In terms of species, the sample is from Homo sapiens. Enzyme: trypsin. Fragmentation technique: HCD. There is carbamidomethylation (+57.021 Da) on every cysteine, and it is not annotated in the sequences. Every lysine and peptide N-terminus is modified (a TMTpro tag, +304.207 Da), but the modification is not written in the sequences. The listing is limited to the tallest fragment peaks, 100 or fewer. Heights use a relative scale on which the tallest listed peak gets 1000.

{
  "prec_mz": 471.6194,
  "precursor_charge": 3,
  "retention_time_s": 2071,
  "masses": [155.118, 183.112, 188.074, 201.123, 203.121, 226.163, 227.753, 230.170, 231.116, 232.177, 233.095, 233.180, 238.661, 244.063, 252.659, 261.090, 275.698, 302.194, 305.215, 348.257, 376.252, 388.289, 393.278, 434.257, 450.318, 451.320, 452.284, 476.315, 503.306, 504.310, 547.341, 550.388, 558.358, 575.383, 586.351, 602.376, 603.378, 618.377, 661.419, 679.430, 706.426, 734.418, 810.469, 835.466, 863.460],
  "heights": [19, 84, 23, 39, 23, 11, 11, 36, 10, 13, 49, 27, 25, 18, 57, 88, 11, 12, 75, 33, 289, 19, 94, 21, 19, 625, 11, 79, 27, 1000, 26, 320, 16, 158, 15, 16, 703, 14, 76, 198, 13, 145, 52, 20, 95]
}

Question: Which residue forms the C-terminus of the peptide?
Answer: K, that is, lysine.

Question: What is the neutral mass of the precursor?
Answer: The m/z less the proton mass (1.00728), all multiplied by 3, is 1411.836 Da.

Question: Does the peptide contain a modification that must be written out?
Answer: No, none.

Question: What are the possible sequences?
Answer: AQVMEVK
Match probability: 0.99

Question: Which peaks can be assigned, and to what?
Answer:
- 504.310: b2
- 603.378: b3
- 451.320: y1
- 550.388: y2
- 376.252: b1
- 679.430: y3
- 575.383: a3
- 734.418: b4
- 863.460: b5
- 261.090: ME internal
- 476.315: a2
- 661.419: y3-H2O
- 305.215: cleaved tag
- 810.469: y4
- 233.095: ME-CO internal
- 348.257: a1
- 203.121: VM-CO internal
- 835.466: a5
- 586.351: b3-NH3
- 706.426: a4
- 226.163: y1++
- 275.698: y2++
- 231.116: VM internal

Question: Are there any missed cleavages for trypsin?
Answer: No, none.

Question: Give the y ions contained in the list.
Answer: y1, y2, y3 and y4.